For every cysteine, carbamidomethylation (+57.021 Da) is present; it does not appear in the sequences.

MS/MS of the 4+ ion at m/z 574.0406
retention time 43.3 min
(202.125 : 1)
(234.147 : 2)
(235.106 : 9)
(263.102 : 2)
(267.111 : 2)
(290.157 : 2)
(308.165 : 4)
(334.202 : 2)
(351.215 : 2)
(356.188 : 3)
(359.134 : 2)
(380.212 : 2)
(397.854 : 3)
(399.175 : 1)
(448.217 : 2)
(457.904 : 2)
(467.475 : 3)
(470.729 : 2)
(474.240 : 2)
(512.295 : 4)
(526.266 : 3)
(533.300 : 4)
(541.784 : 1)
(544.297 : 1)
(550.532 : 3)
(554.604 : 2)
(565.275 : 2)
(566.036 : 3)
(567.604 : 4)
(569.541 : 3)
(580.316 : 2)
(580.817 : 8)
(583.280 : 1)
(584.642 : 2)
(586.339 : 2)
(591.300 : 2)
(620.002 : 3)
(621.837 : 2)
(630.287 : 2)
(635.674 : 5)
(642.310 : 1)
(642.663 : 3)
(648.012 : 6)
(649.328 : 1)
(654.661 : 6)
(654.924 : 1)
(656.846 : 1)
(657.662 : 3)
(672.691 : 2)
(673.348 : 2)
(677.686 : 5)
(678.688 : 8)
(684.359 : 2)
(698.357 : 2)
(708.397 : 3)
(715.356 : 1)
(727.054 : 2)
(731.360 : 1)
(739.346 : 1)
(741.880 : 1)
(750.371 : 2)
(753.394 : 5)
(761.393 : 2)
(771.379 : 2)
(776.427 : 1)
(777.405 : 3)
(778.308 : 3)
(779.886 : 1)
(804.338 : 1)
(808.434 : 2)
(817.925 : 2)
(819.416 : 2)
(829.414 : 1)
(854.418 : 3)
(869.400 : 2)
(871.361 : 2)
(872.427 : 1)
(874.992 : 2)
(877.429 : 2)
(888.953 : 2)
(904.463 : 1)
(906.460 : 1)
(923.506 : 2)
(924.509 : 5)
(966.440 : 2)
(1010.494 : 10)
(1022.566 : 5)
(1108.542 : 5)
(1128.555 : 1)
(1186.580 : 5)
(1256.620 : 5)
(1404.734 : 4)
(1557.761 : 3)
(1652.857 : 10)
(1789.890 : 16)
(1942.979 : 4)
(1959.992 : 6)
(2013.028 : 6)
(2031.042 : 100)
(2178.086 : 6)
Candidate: DFAGIHFTGSTHVFKDIWSK
Confidence: secure
Modifications: none | Monoisotopic mass: 2292.1328 Da | Error: +0.2 ppm | Intensity explained: 52% | Bond coverage: 13 of 19 | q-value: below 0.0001 | Source protein: L-glutamate gamma-semialdehyde dehydrogenase (SAMN05444388_101152, A0A1M5FX64) | Location: 257-276 | Measured neutral mass: 2292.133 Da
Peak identities:
  2031.042 y18+
  1789.890 y15+
  1652.857 y14+
  235.106 a2+
  1959.992 y17+
  2178.086 y19+
  2013.028 y18-H2O+
  753.394 y13++
  1022.566 y8+
  677.686 y18+++
  512.295 internal-HVFK
  1404.734 y12+
  533.300 y4+
  1942.979 y17-NH3+
  569.541 prec-H2O++++
  621.837 y10-H2O++
  750.371 b14-H2O++
  817.925 y14-H2O++
  923.506 y7+
  234.147 y2+
  580.316 y9++
  263.102 b2+
  380.212 y6-NH3++
  906.460 y7-NH3+
  776.427 y6+
  872.427 b16-NH3++

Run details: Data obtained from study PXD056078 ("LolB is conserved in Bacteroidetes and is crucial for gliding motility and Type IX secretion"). Species of origin: Flavobacterium johnsoniae. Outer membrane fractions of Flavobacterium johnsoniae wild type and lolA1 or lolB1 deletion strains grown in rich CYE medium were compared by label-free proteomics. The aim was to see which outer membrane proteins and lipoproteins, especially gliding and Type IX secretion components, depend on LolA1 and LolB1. The digestion used trypsin. The instrument was timsTOF Pro.